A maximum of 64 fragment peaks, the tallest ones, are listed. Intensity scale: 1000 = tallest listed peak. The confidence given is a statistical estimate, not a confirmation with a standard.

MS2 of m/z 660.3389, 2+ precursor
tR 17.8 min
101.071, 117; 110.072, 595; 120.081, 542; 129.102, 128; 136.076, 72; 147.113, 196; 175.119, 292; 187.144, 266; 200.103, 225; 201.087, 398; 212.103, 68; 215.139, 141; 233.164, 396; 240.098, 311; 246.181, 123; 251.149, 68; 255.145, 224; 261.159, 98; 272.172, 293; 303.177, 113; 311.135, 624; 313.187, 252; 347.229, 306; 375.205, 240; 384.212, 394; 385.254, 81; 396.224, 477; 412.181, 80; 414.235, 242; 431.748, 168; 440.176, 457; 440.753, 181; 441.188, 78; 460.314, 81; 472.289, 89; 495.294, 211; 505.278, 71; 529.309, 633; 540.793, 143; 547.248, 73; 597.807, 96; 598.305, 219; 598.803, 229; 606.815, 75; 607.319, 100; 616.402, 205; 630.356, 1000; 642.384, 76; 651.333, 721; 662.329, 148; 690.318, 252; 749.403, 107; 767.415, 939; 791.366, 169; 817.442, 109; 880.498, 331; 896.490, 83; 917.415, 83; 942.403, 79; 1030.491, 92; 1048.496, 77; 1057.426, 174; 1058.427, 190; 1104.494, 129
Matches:
#1 [Gln->pyro-Glu]-QQAELHTGSLPR (very strong)
Chemical formula: C56H90N18O19
Bond coverage: 10 of 11
Protein: Acetyl-CoA carboxylase 1 (ACACA, Q13085)
Location: 827-838
Organism: Homo sapiens
Precursor neutral mass: 1318.663 Da
Order not fixed by the main ion series: Q1-Q2
Peak labels:
m/z 101.071: immonium Q
m/z 110.072: immonium H
m/z 175.119: y1
m/z 200.103: int QA
m/z 201.087: int AE
m/z 212.103: a2
m/z 240.098: b2
m/z 251.149: int LH
m/z 255.145: y2-17
m/z 272.172: y2
m/z 311.135: b3
m/z 375.205: y7-18^2
m/z 384.212: y7^2
m/z 385.254: y3
m/z 412.181: a4
m/z 431.748: y8-18^2
m/z 440.176: b4
m/z 440.753: y8^2
m/z 472.289: y4
m/z 505.278: y9^2
m/z 529.309: y5
m/z 540.793: y10^2
m/z 630.356: y6
m/z 651.333: p-18^2
m/z 662.329: a6
m/z 690.318: b6
m/z 749.403: y7-18
m/z 767.415: y7
m/z 791.366: b7
m/z 880.498: y8
m/z 917.415: b9-18
m/z 1030.491: b10-18
m/z 1048.496: b10

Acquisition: organism=Homo sapiens. Sample conditions: run type: fraction series; strain: Hep3B; material: cells; health: hepatocellular carcinoma; method: Q Exactive, data-dependent LC-MS/MS; fraction: fraction 24. Precursor fragmentation: HCD.